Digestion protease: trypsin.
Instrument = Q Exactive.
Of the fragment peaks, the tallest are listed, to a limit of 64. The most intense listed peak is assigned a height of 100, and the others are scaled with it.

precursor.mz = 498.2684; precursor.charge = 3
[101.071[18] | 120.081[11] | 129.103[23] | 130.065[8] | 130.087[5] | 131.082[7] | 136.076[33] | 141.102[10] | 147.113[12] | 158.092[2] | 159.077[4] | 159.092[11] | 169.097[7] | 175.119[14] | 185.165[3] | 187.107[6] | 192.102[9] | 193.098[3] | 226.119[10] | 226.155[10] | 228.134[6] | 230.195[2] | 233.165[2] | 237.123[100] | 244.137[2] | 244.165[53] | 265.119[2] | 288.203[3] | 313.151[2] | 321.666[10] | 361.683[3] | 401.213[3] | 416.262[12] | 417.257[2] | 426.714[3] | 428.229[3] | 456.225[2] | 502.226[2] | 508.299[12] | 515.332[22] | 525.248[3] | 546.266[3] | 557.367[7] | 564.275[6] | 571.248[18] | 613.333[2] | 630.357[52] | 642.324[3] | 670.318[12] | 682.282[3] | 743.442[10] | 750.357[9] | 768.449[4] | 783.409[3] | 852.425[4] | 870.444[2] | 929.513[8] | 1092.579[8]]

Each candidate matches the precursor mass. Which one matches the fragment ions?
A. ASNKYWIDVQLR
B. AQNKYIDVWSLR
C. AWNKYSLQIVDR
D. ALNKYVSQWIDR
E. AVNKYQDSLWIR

ASNKYWIDVQLR, choice A.

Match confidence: high
Annotation:
y1	175.119
y2	288.203
y3	416.262
y4	515.332
y5	630.357
y6	743.442
y7	929.513
y8	1092.579
b2	159.077
b4	401.213
b5	564.275
b6	750.357
y1-NH3	158.092
y5-NH3	613.333
b4-H2O²⁺	192.102
b5-H2O	546.266
a2	131.082
immonium Q	101.071
immonium Y	136.076
immonium W	159.092